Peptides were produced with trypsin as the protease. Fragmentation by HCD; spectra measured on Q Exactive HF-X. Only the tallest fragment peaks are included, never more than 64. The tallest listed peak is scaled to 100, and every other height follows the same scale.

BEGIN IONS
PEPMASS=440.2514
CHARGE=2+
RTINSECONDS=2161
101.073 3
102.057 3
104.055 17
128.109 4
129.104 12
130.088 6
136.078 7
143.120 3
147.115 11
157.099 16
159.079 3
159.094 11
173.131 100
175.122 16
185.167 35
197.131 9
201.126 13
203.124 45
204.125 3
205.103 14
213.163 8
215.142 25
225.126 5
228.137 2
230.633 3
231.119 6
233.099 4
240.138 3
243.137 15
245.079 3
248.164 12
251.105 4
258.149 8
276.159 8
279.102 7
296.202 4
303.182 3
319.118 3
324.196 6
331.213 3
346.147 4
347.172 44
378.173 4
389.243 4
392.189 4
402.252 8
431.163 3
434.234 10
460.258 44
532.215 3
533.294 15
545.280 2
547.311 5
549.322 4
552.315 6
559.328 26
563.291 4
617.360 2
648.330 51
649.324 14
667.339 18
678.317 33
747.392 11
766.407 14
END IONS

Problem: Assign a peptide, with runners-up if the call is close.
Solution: IVDYIEK [fairly confident]

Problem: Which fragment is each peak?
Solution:
102.057 → immonium E
129.104 → y1-18
130.088 → y1-17
136.078 → immonium Y
147.115 → y1
185.167 → a2
213.163 → b2
258.149 → y2-18
276.159 → y2
389.243 → y3
552.315 → y4
649.324 → y5-18
667.339 → y5
766.407 → y6

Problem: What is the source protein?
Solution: Nicotinate phosphoribosyltransferase (CKN69_00225, A0A2R7ZXR6, Carnobacterium divergens), residues 59 to 65 (not unique: other genes encoding it, 1).

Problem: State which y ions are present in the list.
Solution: y1, y2, y3, y4, y5 and y6.

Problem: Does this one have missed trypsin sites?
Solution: None.